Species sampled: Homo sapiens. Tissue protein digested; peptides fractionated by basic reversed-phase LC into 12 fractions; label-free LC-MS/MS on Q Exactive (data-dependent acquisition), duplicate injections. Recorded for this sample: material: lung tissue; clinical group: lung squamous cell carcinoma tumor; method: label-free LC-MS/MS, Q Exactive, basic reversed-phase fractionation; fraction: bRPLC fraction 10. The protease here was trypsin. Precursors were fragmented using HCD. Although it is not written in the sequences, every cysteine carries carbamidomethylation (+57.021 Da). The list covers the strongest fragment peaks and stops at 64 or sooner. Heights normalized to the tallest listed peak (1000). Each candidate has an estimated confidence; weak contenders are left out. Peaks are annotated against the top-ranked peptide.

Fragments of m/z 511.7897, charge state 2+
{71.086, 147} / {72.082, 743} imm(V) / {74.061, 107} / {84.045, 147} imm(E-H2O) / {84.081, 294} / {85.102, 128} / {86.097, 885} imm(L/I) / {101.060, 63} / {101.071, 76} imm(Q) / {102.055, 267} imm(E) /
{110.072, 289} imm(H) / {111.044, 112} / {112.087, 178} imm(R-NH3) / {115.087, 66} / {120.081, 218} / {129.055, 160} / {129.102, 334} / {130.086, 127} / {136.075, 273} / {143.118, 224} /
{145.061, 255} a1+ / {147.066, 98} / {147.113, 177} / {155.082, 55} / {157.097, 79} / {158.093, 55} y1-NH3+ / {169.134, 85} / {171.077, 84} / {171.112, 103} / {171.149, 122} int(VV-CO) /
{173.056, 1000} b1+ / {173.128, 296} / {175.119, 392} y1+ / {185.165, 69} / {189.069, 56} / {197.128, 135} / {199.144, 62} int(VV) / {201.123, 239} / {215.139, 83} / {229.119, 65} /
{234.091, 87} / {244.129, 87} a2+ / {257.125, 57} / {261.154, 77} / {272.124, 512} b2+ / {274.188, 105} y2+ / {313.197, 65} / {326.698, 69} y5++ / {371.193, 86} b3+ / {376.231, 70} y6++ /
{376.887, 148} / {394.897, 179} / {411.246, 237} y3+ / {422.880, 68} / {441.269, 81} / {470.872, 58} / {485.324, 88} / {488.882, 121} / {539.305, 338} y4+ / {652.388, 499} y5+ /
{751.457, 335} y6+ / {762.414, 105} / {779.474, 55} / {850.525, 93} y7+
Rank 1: [Carbamyl]-EVVLQHVR
How sure: confident
Close rivals: -
PTMs: carbamylation on the N-terminus
Elemental formula: C44H75N15O13
Precursor mass error: -2.0 ppm
Backbone bonds with an ion: 7 of 7
From protein: Thrombomodulin (THBD, P07204)
Protein positions: 560-567
Neutral mass: 1021.565 Da